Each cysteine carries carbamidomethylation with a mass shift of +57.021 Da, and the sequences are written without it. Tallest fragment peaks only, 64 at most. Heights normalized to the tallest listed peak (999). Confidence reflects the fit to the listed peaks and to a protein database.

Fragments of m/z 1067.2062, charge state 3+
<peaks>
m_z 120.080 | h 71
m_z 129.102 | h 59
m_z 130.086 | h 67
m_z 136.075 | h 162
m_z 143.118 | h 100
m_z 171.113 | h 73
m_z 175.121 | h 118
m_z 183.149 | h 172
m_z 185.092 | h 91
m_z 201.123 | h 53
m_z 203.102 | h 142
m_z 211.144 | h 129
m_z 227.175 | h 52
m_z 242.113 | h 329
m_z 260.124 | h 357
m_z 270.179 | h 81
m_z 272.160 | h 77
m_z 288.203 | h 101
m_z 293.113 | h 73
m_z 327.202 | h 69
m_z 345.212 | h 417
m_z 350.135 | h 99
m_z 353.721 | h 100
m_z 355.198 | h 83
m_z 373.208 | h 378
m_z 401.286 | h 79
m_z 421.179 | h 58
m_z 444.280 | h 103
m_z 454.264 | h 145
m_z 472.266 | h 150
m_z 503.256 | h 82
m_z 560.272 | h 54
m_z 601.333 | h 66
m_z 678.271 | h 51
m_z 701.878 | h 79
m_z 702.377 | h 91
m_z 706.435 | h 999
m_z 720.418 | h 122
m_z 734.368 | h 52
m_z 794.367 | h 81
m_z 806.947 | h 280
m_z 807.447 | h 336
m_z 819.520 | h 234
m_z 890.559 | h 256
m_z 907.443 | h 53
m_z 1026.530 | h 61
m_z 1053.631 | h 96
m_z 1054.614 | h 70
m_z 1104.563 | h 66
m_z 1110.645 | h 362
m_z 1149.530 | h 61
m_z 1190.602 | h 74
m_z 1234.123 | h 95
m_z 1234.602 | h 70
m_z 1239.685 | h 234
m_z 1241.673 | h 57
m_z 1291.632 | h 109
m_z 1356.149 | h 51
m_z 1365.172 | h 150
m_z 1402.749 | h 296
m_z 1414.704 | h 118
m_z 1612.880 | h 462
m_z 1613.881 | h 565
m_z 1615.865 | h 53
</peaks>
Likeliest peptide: not identified

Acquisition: The protein sample was treated with trypsin for digestion. Fragmentation: HCD.